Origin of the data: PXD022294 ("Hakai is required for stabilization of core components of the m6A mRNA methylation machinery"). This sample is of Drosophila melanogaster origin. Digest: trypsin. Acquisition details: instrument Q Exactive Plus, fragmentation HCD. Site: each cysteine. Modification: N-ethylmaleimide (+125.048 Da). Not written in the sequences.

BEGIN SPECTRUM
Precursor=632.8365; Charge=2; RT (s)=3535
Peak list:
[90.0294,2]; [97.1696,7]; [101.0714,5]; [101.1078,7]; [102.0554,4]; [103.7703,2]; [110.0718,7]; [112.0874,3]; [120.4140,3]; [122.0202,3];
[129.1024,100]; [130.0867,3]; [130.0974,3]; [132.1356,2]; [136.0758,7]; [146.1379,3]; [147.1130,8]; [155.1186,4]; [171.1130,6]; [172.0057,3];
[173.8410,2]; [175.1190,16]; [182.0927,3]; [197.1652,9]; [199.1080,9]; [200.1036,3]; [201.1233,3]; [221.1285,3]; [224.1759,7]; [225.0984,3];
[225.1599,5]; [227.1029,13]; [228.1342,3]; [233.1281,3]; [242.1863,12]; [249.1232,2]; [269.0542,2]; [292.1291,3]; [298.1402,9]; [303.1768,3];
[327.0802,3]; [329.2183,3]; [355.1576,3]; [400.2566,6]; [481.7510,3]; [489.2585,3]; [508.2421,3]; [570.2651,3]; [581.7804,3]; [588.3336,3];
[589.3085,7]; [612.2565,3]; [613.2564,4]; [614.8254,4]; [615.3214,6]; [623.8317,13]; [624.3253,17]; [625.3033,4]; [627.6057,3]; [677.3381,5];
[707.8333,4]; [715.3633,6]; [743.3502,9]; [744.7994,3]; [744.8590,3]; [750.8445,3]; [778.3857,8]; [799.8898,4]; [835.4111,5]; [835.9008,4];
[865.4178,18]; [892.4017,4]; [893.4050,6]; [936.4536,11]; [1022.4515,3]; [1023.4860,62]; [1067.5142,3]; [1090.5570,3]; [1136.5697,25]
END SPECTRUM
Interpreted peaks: Imm-Q = 101.0714, a1 = 101.1078, Imm-R-NH3 = 112.0874, y1 = 175.1190, int LS = 201.1233, b2-H2O = 224.1759, b2-NH3 = 225.1599, b2 = 242.1863, y2 = 303.1768, b3 = 329.2183, b4 = 400.2566, b9++ = 481.7510, y3 = 489.2585, b6 = 588.3336, prec-H2O++ = 623.8317, prec-NH3++ = 624.3253, y5 = 677.3381, y6 = 778.3857, y7 = 865.4178, y8 = 936.4536, y9 = 1023.4860, b10 = 1090.5570, y10 = 1136.5697
Call: KLSASTTSWQR
Chance of being right: 0.99
Lower-ranked matches: nothing close
Calculated monoisotopic mass: 1263.6571 Da | Bond coverage: 9 of 10 | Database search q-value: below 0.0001 | Protein: LP18708p (nocte, Q9W2U7) | Location: 616-626